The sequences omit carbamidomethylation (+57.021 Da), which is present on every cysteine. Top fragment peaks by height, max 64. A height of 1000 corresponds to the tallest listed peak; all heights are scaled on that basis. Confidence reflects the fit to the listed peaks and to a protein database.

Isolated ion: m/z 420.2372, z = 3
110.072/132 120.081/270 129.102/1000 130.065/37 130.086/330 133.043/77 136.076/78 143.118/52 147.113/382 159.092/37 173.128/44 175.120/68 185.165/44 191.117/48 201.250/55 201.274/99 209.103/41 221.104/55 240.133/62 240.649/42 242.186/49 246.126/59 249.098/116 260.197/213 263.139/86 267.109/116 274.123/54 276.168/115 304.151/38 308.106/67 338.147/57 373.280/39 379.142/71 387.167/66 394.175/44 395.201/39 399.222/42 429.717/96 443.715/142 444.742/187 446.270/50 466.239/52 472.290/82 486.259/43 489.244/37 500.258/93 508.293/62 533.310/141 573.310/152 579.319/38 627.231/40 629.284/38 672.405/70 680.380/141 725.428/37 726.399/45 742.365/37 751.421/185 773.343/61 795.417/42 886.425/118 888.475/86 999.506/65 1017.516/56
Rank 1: LKEHAFCILK (99%)
Modified residues: only the fixed ones; Elemental formula: C58H95N15O14S; Precursor mass error: -0.5 ppm; Matched intensity: 72%; Bonds covered: 9 of 9; Precursor neutral mass: 1257.690 Da; Residues whose order the peaks leave open: none
Annotated peaks:
110.072/132[imm. H] 120.081/270[imm. F] 129.102/1000[y1-H2O] 130.065/37[?] 130.086/330[y1-NH3] 133.043/77[imm. C(cam)] 136.076/78[?] 143.118/52[?] 147.113/382[y1] 159.092/37[?] 173.128/44[?] 175.120/68[?] 185.165/44[?] 191.117/48[?] 201.250/55[?] 201.274/99[?] 209.103/41[int. HA] 221.104/55[?] 240.133/62[?] 240.649/42[?] 242.186/49[b2] 246.126/59[int. CI-CO] 249.098/116[int. EH-H2O] 260.197/213[y2] 263.139/86[?] 267.109/116[int. EH] 274.123/54[int. CI] 276.168/115[?] 304.151/38[?] 308.106/67[int. FC] 338.147/57[int. EHA] 373.280/39[y3] 379.142/71[int. AFC] 387.167/66[?] 394.175/44[?] 395.201/39[int. KEH] 399.222/42[?] 429.717/96[?] 443.715/142[b7 2+] 444.742/187[y7 2+] 446.270/50[?] 466.239/52[int. KEHA] 472.290/82[?] 486.259/43[?] 489.244/37[?] 500.258/93[b8 2+] 508.293/62[?] 533.310/141[y4] 573.310/152[y9 2+] 579.319/38[b5] 627.231/40[?] 629.284/38[?] 672.405/70[?] 680.380/141[y5] 725.428/37[?] 726.399/45[b6] 742.365/37[?] 751.421/185[y6] 773.343/61[?] 795.417/42[?] 886.425/118[b7] 888.475/86[y7] 999.506/65[b8] 1017.516/56[y8]

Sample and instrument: The material is from Tenebrio molitor. Conditions of this sample: material: ovary; time: 1 days post-eclosion. Protease: trypsin. The fragmentation method was HCD, and the measurements were made on Q Exactive HF.